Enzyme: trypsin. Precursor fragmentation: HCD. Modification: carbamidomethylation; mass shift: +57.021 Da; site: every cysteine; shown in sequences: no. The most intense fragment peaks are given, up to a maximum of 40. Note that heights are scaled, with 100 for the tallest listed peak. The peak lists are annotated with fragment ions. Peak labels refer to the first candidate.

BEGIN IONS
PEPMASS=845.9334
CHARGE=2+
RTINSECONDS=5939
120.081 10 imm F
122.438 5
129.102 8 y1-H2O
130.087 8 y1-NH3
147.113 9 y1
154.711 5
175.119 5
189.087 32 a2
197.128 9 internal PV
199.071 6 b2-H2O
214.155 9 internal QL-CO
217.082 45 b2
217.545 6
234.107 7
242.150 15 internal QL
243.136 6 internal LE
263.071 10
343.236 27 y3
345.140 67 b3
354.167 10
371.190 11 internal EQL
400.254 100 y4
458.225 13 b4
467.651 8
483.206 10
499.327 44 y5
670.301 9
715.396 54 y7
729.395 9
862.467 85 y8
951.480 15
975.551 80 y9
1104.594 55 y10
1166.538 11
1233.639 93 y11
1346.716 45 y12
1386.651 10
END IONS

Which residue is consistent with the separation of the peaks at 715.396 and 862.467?
Measured gap 147.071 versus residue mass 147.068: a match to phenylalanine (F).

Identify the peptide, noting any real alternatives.
SEQLEELFSQ(deam)VGPVK (99%)

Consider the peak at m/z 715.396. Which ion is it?
The peak at m/z 715.396 is assigned to y7, which represents the last 7 residues (SQVGPVK), charge 1+.

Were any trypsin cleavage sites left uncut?
Zero.

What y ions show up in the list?
y1, y3, y4, y5, y7, y8, y9, y10, y11 and y12.